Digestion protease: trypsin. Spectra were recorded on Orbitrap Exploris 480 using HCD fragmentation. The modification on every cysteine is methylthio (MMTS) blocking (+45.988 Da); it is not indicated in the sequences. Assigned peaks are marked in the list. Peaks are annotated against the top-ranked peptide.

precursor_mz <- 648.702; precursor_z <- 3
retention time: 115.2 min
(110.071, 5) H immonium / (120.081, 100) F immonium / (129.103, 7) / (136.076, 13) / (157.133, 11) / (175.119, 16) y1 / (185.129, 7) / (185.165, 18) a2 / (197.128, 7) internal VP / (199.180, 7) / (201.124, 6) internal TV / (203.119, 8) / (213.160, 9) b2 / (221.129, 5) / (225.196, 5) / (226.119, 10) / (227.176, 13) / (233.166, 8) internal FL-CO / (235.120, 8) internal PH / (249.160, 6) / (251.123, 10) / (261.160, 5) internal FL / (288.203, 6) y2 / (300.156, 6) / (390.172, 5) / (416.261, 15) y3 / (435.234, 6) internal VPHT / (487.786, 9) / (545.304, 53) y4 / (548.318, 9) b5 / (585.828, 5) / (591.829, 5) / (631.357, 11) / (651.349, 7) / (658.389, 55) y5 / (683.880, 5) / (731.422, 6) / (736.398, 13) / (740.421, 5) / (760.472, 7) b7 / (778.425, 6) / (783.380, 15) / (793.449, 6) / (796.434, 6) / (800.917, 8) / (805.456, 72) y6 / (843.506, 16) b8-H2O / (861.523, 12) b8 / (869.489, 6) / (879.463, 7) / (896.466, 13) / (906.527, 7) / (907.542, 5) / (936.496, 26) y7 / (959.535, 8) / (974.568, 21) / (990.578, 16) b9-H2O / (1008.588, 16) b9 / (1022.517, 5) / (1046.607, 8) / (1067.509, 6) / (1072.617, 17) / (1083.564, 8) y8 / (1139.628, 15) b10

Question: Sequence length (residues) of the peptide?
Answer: 16 residues in total.

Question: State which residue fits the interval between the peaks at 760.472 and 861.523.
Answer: A gap of 101.051 fits threonine (T), residue mass 101.048.

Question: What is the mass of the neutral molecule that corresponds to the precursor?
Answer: By the relation M = (m/z − 1.00728) × 3, M is 1943.084 Da.

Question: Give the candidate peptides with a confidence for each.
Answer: LVPHTVLTFMFLEQLR
Reliability: confident, 99%

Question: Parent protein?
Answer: Mitochondrial dicarboxylate carrier (Slc25a10, O89035), residues 262 to 277.